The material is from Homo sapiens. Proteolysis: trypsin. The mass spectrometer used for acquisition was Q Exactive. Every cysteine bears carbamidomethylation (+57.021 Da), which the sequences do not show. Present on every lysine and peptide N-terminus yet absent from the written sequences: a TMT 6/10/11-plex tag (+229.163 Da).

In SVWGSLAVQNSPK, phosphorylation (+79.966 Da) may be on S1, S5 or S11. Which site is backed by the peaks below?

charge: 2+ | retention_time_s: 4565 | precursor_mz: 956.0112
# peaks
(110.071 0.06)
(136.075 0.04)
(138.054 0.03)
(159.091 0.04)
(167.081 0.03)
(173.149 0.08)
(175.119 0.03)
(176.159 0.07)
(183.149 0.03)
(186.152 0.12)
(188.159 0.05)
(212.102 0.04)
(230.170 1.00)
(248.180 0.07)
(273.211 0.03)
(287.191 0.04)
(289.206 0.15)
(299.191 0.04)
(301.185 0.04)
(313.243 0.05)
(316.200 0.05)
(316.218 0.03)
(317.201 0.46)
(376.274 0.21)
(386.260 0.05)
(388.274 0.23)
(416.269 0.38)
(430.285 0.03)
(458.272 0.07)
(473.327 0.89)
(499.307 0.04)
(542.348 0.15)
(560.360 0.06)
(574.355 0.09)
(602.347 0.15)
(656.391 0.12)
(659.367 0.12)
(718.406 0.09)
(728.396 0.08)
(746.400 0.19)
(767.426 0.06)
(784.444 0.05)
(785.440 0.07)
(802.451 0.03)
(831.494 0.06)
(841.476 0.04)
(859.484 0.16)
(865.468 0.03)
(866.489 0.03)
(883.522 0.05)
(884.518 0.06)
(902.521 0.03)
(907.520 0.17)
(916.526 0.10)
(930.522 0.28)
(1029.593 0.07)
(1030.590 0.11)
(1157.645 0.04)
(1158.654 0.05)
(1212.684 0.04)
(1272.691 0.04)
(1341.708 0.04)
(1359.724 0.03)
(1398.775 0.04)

Site: S11. Peptide: SVWGSLAVQNS(ph)PK. A modification at S11 accounts for b5 at 746.400, b6 at 859.484 and b7 at 930.522, whereas one at S5 does not. Ion evidence (b1 at 317.201, b2 at 416.269 and b7 at 930.522) fits S11, not S1.

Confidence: 0.99
Fragment annotation: {"immonium W": 159.091, "intact tag": 230.170, "a1": 289.206, "b1": 317.201, "y1": 376.274, "a2": 388.274, "b2": 416.269, "y2": 473.327, "y3-H3PO4": 542.348, "a3": 574.355, "b3": 602.347, "y4-H3PO4": 656.391, "b4": 659.367, "a5": 718.406, "b5-H2O": 728.396, "b5": 746.400, "y5-H3PO4": 784.444, "a6": 831.494, "b6-H2O": 841.476, "b6": 859.484, "y6-H3PO4": 883.522, "y6-H3PO4 isotope": 884.518, "a7": 902.521, "b7": 930.522, "b8": 1029.593, "b9": 1157.645, "b9 isotope": 1158.654}